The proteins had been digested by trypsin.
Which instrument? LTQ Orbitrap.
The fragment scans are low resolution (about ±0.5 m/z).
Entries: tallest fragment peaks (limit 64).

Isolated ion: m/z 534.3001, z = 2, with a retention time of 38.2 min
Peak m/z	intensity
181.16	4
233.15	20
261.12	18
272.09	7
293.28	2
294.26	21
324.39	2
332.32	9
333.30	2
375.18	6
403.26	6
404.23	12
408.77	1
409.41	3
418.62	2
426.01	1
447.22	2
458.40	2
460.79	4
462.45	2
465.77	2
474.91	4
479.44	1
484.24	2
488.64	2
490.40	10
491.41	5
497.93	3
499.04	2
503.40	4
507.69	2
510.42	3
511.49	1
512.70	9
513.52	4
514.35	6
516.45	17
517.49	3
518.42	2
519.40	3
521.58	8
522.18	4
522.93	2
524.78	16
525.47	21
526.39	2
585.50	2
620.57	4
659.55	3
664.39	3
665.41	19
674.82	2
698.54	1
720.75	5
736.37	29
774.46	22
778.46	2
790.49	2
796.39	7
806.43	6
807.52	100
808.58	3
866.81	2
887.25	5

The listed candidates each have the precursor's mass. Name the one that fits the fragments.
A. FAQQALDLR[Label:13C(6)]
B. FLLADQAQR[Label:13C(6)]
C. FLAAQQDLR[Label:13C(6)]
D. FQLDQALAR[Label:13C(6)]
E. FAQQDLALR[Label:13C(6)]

Candidate C, FLAAQQDLR[Label:13C(6)]. b and y ions matched: 9 for A, 6 for B, 14 for C, 3 for D and 6 for E.

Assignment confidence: high
Interpreted peaks: 181.16 y1+ | 233.15 a2+ | 261.12 b2+ | 294.26 y2+ | 332.32 b3+ | 403.26 b4+ | 404.23 y7++ | 409.41 y3+ | 460.79 y8++ | 514.35 b5-NH3+ | 519.40 y4-H2O+ | 525.47 precursor-H2O++ | 659.55 b6+ | 665.41 y5+ | 736.37 y6+ | 774.46 b7+ | 790.49 y7-NH3+ | 807.52 y7+ | 808.58 y7+ isotope